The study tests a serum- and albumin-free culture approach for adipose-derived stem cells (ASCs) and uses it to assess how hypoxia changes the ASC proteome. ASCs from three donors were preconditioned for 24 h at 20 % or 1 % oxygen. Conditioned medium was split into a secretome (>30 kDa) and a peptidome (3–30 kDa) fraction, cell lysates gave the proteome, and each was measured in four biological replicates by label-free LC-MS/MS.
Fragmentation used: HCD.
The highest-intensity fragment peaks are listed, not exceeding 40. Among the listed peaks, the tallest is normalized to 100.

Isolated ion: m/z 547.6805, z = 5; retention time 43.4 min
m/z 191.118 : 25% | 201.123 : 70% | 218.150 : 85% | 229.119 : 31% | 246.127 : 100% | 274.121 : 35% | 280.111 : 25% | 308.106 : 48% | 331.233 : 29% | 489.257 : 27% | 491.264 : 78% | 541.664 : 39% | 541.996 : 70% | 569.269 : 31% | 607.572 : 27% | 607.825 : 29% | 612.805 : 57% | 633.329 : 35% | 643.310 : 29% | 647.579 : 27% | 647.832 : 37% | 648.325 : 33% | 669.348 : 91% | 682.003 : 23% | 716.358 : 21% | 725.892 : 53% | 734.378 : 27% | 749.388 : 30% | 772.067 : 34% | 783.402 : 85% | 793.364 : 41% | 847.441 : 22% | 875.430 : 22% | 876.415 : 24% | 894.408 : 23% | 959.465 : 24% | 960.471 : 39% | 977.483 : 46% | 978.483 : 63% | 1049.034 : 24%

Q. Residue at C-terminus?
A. Lysine, K.

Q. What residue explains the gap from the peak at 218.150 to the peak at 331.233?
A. Spacing 113.083 -> leucine or isoleucine (L/I), residue mass 113.084.

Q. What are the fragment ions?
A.
| m/z | ion |
|---|---|
| 218.150 | y2 |
| 331.233 | y3 |
| 491.264 | y4 |
| 612.805 | y10^2+ |
| 669.348 | y11^2+ |
| 725.892 | y12^2+ |
| 783.402 | y13^2+ |
| 772.067 | y19^3+ |
| 308.106 | b2 |
| 682.003 | b16^3+ |
| 201.123 | y2-NH3 |
| 280.111 | a2 |
| 229.119 | int(DL) |
| 246.127 | int(C(+57.02)L-CO) |
| 274.121 | int(C(+57.02)L) |

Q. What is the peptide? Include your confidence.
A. FC(+57.02)LFRSETKDLLFRDDTVC(+57.02)LAK (prob. 99%)